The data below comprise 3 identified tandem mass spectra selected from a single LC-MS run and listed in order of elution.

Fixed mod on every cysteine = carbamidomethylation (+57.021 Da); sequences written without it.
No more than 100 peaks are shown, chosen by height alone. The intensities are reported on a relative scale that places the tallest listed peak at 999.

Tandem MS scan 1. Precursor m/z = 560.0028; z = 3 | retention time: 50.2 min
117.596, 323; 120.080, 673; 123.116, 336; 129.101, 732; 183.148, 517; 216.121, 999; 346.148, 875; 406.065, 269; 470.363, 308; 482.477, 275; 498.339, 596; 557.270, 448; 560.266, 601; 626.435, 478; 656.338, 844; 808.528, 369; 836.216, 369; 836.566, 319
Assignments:
- 656.338: b6
- 498.339: y4
- 626.435: y5
- 557.270: b5
- 836.566: y7
First choice: RDPSTVVSPIKPLRL
Estimated confidence: 90%

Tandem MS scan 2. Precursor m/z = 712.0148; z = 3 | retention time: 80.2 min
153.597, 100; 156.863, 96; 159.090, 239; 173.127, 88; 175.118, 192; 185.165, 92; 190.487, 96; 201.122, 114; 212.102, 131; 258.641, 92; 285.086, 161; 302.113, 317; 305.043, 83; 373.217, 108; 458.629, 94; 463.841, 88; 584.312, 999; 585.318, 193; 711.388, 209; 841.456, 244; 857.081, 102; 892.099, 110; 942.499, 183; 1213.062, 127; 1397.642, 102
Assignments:
- 584.312: y5
- 302.113: b2
- 841.456: y8
- 159.090: imm W
- 585.318: y5 M+1
- 175.118: y1
- 942.499: y9
- 212.102: internal PN
- 201.122: internal IS
- 373.217: y3
- 173.127: internal IS-CO
First choice: WDISSITSSNTTGSIPNPTR
Estimated confidence: 90%

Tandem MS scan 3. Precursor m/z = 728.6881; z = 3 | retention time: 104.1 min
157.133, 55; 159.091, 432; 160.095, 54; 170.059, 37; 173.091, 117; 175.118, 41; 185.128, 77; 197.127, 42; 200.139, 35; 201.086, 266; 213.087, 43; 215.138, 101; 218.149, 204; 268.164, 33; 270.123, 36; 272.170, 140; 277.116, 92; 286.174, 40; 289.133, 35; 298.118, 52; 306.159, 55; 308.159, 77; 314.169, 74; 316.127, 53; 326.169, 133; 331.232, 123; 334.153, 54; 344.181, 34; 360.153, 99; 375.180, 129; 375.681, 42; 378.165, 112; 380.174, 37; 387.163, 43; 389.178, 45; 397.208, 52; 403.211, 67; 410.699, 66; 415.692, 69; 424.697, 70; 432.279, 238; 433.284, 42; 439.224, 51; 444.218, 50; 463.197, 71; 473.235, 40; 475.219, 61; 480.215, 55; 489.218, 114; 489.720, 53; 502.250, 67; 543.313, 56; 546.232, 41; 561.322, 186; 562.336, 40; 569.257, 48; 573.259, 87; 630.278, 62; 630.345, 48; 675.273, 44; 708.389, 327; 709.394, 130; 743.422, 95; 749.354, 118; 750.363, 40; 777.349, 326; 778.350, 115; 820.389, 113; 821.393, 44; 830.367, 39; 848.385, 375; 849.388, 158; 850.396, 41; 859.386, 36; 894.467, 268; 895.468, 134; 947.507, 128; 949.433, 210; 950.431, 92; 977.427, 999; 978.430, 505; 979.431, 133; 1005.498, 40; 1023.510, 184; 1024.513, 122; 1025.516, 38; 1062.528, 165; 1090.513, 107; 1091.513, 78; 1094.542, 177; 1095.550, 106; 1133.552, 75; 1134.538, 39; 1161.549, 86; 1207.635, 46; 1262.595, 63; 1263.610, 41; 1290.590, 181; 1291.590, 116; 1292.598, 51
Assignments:
- 977.427: b9
- 978.430: b9 M+1
- 159.091: imm W
- 848.385: b8
- 708.389: y6
- 777.349: b7
- 894.467: y7
- 201.086: internal AE
- 432.279: y4
- 949.433: a9
- 218.149: y2
- 561.322: y5
- 1023.510: y8
- 1290.590: b12
- 1094.542: y9
- 849.388: b8 M+1
- 895.468: y7 M+1
- 326.169: internal ETL-H2O
- 979.431: b9 M+2
- 709.394: y6 M+1
- 331.232: y3
- 1024.513: y8 M+1
- 749.354: a7
- 173.091: b2
- 1291.590: b12 M+1
- 778.350: b7 M+1
- 489.218: b9^2
- 820.389: a8
- 378.165: internal FET
- 1090.513: b10
- 1095.550: y9 M+1
- 215.138: internal TL
- 360.153: internal FET-H2O
- 950.431: a9 M+1
- 277.116: internal FE
- 573.259: b5
- 1161.549: b11
- 1091.513: b10 M+1
- 185.128: internal LA
- 1133.552: a11
- 314.169: internal AEL
- 463.197: internal EWF
- 424.697: b8^2
- 415.692: b8-H2O^2
- 1262.595: a12
- 630.278: b6
- 543.313: y5-H2O
- 306.159: internal WF-CO
- 480.215: b9-H2O^2
- 157.133: internal LA-CO
- 334.153: internal WF
- 160.095: imm W M+1
- 316.127: internal EW
- 489.720: b9^2 M+1
- 298.118: internal EW-H2O
- 439.224: y7-NH3^2
- 1292.598: b12 M+2
- 444.218: b4
- 1207.635: y10
- 389.178: b7^2
- 821.393: a8 M+1
- 387.163: internal AEW
- 197.127: internal TL-H2O
- 433.284: y4 M+1
- 850.396: b8 M+2
- 750.363: a7 M+1
- 286.174: internal TLA
- 1005.498: y8-H2O
- 830.367: b8-H2O
- 1025.516: y8 M+2
- 380.174: b7-H2O^2
- 200.139: y2-H2O
- 344.181: internal ETL
- 268.164: internal TLA-H2O
First choice: TARDEGFAELAEWFETLAK
Estimated confidence: 99%

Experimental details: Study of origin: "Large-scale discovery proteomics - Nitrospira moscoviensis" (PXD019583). The sample was sourced from Nitrospira moscoviensis. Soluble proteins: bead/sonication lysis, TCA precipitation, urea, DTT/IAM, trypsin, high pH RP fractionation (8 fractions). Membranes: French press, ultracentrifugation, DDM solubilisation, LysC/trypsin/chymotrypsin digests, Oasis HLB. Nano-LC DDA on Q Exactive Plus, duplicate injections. Experimental condition: run type: fraction series; strain: M-1; genome: NZ_CP011801.1; material: cells; medium: NOB mineral salts medium with nitrite; setting: membrane bioreactor, steady state; extract: soluble protein fraction, high pH reversed-phase fractionated; fraction: high pH fraction 7. For digestion, trypsin was used.